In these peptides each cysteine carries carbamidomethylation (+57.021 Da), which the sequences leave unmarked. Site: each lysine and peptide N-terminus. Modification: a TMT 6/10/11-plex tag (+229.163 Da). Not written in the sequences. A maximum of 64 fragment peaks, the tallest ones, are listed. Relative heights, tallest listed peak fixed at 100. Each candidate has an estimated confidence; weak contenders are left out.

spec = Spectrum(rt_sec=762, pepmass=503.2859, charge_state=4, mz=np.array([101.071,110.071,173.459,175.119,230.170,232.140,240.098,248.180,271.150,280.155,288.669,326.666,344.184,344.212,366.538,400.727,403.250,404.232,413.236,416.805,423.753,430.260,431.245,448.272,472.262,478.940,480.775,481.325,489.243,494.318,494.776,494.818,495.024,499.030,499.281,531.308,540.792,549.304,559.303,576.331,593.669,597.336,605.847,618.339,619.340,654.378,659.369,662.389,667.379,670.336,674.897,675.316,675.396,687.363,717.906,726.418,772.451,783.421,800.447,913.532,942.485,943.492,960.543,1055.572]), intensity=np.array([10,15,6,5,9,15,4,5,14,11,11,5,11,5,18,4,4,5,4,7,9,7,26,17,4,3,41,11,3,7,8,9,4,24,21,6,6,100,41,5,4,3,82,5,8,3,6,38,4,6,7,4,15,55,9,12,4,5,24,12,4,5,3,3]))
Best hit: GGSQQLLHNKQEGR
Certainty: confident
Modified residues: only the fixed ones
Molecular formula: C79[13C]8H146N26[15N]2O26
Monoisotopic mass: 2009.1172 Da
Error: -1.4 ppm
Protein match: Semenogelin-1 (SEMG1, P04279)
Species: Homo sapiens
Measured neutral mass: 2009.114 Da
Stretches of unproven order: G1-G2, Q11-E12
Ions assigned: 101.071 (immonium Q), 110.071 (immonium H), 175.119 (y1), 230.170 (intact tag), 232.140 (y2), 344.212 (b2), 366.538 (y7+++), 403.250 (a3), 404.232 (y8+++), 413.236 (b3-H2O), 423.753 (y5++), 431.245 (b3), 472.262 (y6-NH3++), 480.775 (y6++), 489.243 (y4), 499.030 (prec-NH3++++), 499.281 (prec-NH3++++ 13C), 531.308 (a4), 540.792 (y7-NH3++), 549.304 (y7++), 559.303 (b4), 593.669 (b12+++), 597.336 (y8-NH3++), 605.847 (y8++), 659.369 (a5), 662.389 (y9++), 670.336 (b5-NH3), 687.363 (b5), 717.906 (y10-NH3++), 726.418 (y10++), 772.451 (a6), 783.421 (b6-NH3), 800.447 (b6), 913.532 (b7), 960.543 (y6)

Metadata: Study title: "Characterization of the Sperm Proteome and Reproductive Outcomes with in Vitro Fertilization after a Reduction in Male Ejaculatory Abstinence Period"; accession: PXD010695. Sample: Homo sapiens. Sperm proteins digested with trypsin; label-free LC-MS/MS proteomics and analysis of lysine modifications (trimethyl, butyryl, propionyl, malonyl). Proteins were proteolysed with trypsin. Measured on Orbitrap Fusion (HCD).